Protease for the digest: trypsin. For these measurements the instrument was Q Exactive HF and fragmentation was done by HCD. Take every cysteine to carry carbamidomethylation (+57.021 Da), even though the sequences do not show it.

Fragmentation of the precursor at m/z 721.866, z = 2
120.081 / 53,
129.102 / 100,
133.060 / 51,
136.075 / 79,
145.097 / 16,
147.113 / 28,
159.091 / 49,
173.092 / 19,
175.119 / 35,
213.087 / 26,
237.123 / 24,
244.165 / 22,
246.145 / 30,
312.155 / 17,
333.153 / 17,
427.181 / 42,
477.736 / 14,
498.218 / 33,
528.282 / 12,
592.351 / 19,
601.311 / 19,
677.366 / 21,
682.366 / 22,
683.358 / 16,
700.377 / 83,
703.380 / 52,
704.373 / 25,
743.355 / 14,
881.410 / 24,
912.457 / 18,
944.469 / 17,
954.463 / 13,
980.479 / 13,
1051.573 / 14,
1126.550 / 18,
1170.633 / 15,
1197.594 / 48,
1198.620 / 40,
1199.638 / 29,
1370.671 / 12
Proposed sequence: ATWNKVPDVDAIN
Match probability: 99%
Modifications: none; Calculated monoisotopic mass: 1441.7201 Da; Precursor neutral mass: 1441.717 Da; Termini: one end was not made by the enzyme; Order not fixed by the main ion series: A1-T2, W3-K5, P7-D8, V9-D10
Annotated peaks:
120.081 / 53 = ?,
129.102 / 100 = ?,
133.060 / 51 = y1,
136.075 / 79 = ?,
145.097 / 16 = a2,
147.113 / 28 = ?,
159.091 / 49 = imm. W,
173.092 / 19 = b2,
175.119 / 35 = ?,
213.087 / 26 = ?,
237.123 / 24 = ?,
244.165 / 22 = ?,
246.145 / 30 = y2,
312.155 / 17 = internal VPD,
333.153 / 17 = ?,
427.181 / 42 = internal PDVD,
477.736 / 14 = ?,
498.218 / 33 = internal PDVDA,
528.282 / 12 = ?,
592.351 / 19 = ?,
601.311 / 19 = b5,
677.366 / 21 = ?,
682.366 / 22 = b6-H2O,
683.358 / 16 = b6-NH3,
700.377 / 83 = b6,
703.380 / 52 = ?,
704.373 / 25 = ?,
743.355 / 14 = y7,
881.410 / 24 = ?,
912.457 / 18 = b8,
944.469 / 17 = ?,
954.463 / 13 = ?,
980.479 / 13 = ?,
1051.573 / 14 = ?,
1126.550 / 18 = b10,
1170.633 / 15 = ?,
1197.594 / 48 = b11,
1198.620 / 40 = ?,
1199.638 / 29 = ?,
1370.671 / 12 = ?